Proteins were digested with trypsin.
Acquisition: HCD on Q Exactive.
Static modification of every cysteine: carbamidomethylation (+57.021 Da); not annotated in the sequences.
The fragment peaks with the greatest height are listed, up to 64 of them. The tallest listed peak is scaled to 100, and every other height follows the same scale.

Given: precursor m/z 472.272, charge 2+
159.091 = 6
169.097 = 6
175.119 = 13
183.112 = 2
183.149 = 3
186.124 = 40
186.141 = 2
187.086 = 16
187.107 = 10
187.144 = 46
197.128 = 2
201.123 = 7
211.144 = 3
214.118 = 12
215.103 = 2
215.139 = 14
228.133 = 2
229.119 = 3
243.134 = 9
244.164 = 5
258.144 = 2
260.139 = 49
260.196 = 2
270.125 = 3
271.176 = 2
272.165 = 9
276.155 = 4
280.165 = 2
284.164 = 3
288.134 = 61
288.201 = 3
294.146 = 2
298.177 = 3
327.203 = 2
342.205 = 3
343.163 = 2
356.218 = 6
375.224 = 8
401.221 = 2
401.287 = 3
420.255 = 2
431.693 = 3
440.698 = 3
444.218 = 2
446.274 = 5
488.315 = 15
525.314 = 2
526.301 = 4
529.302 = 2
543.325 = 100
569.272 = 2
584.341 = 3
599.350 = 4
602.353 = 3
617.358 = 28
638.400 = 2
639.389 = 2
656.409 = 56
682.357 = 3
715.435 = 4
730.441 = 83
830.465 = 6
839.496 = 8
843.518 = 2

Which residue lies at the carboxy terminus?
Arginine [R].

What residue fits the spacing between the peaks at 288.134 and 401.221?
Observed 113.087, residue mass 113.084, matched to leucine or isoleucine (L/I).

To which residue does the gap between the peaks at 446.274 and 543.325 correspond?
The gap amounts to 97.051; the matching residue is proline (P) at residue mass 97.053.

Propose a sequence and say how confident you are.
TWLPSLAR
Confidence: fairly high, 90%
Runners-up: -

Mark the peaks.
y1: 175.119
y4: 446.274
y5: 543.325
y5²⁺: 272.165
y6: 656.409
b2: 288.134
b3: 401.221
y5-H2O: 525.314
y5-NH3: 526.301
y6-H2O: 638.400
y6-NH3: 639.389
b2-H2O: 270.125
a2: 260.139
int SL-H2O: 183.112
int LP-CO: 183.149
int SL: 201.123
int LP: 211.144
int LPS-H2O: 280.165
int LPS: 298.177
imm. W: 159.091

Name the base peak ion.
m/z 543.325 is assigned as y5, that is, the last 5 residues (PSLAR), charge 1+.

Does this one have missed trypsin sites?
None.

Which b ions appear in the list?
b2 and b3.